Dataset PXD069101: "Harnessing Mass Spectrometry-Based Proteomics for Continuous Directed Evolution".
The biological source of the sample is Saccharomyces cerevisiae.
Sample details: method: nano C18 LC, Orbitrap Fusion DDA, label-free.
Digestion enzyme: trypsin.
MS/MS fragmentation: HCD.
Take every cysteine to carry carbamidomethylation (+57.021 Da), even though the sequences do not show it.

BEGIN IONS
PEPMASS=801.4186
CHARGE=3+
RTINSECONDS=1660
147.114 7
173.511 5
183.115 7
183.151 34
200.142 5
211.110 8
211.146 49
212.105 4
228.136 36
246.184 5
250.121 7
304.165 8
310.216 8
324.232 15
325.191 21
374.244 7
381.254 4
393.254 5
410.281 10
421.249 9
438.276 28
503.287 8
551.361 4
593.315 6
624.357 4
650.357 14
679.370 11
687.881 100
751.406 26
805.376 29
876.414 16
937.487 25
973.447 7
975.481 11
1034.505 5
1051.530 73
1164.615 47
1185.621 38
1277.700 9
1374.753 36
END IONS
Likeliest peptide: NYINDNGLSLIPLVAPSTTDER
Conf.: 60%
Measured neutral mass: 2401.234 Da
Labelled peaks: 250.121 a2, 304.165 y2, 593.315 y11++, 805.376 y7, 876.414 y8, 973.447 b9-H2O, 975.481 y9, 1185.621 y11
Further peaks fit a co-eluting peptide: INPLINWTFEQVK (2+), giving 147.114 y1, 228.136 b2, 246.184 y2, 325.191 b3, 374.244 y3, 438.276 b4, 503.287 y4, 551.361 b5, 650.357 y5, 751.406 y6, 937.487 y7, 1051.530 y8, 1164.615 y9, 1277.700 y10, 1374.753 y11